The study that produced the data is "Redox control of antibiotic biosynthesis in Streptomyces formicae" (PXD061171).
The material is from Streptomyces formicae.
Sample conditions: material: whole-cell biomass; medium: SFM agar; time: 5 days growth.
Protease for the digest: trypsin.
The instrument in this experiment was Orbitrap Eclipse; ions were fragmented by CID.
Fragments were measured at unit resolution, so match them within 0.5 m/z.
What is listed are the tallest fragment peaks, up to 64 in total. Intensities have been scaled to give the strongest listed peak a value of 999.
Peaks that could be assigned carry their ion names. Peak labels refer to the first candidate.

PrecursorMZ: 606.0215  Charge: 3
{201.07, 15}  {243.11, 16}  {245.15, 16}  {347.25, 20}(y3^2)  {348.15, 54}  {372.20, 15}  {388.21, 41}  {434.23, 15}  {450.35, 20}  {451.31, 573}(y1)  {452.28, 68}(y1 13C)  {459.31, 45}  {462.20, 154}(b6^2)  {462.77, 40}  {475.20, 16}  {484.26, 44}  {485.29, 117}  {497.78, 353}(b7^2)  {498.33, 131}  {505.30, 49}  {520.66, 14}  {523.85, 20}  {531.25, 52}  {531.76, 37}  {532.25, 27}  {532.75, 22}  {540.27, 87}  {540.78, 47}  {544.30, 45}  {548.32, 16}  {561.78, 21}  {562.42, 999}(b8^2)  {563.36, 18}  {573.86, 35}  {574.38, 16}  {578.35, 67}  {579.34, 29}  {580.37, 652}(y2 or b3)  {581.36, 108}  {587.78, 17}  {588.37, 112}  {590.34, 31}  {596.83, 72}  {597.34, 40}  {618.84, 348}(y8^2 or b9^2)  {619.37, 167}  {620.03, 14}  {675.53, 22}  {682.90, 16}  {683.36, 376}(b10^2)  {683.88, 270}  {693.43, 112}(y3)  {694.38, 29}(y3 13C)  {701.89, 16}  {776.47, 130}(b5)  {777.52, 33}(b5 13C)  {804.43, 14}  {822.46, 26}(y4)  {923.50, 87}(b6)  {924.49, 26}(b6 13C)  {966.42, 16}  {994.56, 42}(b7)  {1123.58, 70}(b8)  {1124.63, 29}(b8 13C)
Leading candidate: [TMTpro]-GFAPVFAELEK[TMTpro]
Est. probability: 99%
Modifications: a TMTpro tag on the N-terminus and a TMTpro tag on K11 | Formula: C74[13C]14H136N14[15N]4O22 | Calculated mass: 1815.0428 Da | Precursor mass error: -0.1 ppm | Intensity explained: 66% | Protein: Xylose isomerase-like TIM barrel domain-containing protein (KY5_6940, A0A291QK58) | Position in protein: 81-91 | Species: Streptomyces formicae | Termini: one end was not made by the enzyme | Order taken from the database: G1-V5, L9-E10